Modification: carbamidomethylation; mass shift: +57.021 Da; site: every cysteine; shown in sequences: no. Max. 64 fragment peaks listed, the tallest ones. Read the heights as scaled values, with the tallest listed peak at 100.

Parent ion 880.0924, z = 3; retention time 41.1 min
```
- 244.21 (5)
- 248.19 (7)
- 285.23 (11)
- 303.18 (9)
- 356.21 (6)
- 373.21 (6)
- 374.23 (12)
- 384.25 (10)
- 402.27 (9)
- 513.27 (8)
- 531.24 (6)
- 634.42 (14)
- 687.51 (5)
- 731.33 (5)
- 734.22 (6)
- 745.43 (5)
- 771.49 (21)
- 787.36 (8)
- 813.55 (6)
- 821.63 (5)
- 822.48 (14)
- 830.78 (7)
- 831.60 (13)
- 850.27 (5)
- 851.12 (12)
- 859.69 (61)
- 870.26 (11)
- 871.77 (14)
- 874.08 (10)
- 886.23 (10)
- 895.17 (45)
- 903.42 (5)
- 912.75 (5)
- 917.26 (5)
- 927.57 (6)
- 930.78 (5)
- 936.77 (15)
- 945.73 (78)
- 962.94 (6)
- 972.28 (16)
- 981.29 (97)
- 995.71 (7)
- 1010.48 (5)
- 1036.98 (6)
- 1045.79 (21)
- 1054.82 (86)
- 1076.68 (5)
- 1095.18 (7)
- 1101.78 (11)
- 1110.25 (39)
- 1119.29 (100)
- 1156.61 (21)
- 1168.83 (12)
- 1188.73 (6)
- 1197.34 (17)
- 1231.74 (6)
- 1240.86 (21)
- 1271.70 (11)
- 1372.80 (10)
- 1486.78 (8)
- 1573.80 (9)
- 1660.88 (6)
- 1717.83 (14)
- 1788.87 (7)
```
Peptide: SASGVEFATAGSSNTDTGKVHGSLETK
Conf.: 99%
PTMs: none
Elemental formula: C109H176N32O44
Calculated mass: 2637.2518 Da
Error: +1.3 ppm
Bonds covered: 18 of 26
From protein: Non-selective voltage-gated ion channel VDAC2 (VDAC2, A0A6J0TT98)
Location: 72-98
Precursor neutral mass: 2637.255 Da
Order taken from the database: S1-A2, T17-V20, G22-E25, T26-K27
Ion assignments:
```
- 244.21 (5) ?
- 248.19 (7) y2
- 285.23 (11) b4-H2O
- 303.18 (9) b4
- 356.21 (6) ?
- 373.21 (6) ?
- 374.23 (12) a5
- 384.25 (10) b5-H2O
- 402.27 (9) b5
- 513.27 (8) b6-H2O
- 531.24 (6) b6
- 634.42 (14) y6
- 687.51 (5) ?
- 731.33 (5) b8-H2O
- 734.22 (6) ?
- 745.43 (5) ?
- 771.49 (21) y7
- 787.36 (8) y15^2
- 813.55 (6) ?
- 821.63 (5) ?
- 822.48 (14) ?
- 830.78 (7) ?
- 831.60 (13) ?
- 850.27 (5) ?
- 851.12 (12) y26^3 or y17-NH3^2
- 859.69 (61) y17^2
- 870.26 (11) ?
- 871.77 (14) ?
- 874.08 (10) p-H2O^3
- 886.23 (10) ?
- 895.17 (45) y18^2
- 903.42 (5) b10-H2O
- 912.75 (5) ?
- 917.26 (5) ?
- 927.57 (6) ?
- 930.78 (5) ?
- 936.77 (15) ?
- 945.73 (78) y19^2
- 962.94 (6) ?
- 972.28 (16) ?
- 981.29 (97) y20^2
- 995.71 (7) ?
- 1010.48 (5) ?
- 1036.98 (6) ?
- 1045.79 (21) y21-H2O^2
- 1054.82 (86) y21^2
- 1076.68 (5) ?
- 1095.18 (7) ?
- 1101.78 (11) ?
- 1110.25 (39) y22-H2O^2
- 1119.29 (100) y22^2
- 1156.61 (21) y11
- 1168.83 (12) y23^2
- 1188.73 (6) ?
- 1197.34 (17) y24^2
- 1231.74 (6) y25-H2O^2
- 1240.86 (21) y25^2
- 1271.70 (11) y12
- 1372.80 (10) y13
- 1486.78 (8) y14
- 1573.80 (9) y15
- 1660.88 (6) y16
- 1717.83 (14) y17
- 1788.87 (7) y18
```

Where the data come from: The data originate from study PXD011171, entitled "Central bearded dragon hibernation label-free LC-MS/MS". In terms of species, the sample is from Pogona vitticeps. Proteolysis was carried out with trypsin. Instrument | Orbitrap Fusion Lumos. Fragments were measured at unit resolution, so match them within 0.5 m/z.